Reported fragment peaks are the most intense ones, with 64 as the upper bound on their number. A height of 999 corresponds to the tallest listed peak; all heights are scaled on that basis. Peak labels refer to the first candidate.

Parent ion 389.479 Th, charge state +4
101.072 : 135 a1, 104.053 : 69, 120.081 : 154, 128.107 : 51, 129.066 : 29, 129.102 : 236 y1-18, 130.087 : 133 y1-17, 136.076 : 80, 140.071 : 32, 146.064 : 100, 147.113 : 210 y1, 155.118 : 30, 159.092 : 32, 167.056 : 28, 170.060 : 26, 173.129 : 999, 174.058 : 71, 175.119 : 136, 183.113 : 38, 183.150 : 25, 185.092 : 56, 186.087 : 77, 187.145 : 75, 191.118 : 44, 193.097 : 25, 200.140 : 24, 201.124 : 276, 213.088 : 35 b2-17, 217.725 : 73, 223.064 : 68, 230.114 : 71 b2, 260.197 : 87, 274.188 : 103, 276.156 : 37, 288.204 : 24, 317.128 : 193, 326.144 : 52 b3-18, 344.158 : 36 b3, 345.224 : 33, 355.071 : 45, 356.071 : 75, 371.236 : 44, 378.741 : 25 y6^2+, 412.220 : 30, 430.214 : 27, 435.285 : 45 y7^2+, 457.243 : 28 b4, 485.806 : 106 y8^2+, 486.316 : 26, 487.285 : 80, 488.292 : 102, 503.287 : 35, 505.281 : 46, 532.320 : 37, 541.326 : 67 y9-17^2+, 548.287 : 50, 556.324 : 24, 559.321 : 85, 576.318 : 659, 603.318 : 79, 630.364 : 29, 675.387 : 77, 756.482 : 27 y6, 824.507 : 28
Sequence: QTNIQTLDRPIKK
Confidence: high, 99%
Lower-ranked matches: nothing close
PTMs: none | Formula: C67H119N21O21 | Monoisotopic mass: 1553.8889 Da | Explained intensity: 21% | Backbone bonds with an ion: 7 of 12 | From protein: BTB/POZ domain-containing protein KCTD16 (KCTD16, Q68DU8) | Location: 336-348 | Species: Homo sapiens | Neutral mass: 1553.887 Da | Order not fixed by the main ion series: Q1-T2, D8-K12

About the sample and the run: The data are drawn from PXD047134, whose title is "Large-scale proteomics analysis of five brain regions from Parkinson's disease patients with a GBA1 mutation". The biological material was derived from Homo sapiens. Sample details: material: brain tissue; clinical group: idiopathic Parkinson's disease. Enzymatic digestion was performed using trypsin. Instrument and fragmentation method: Q Exactive HF, HCD.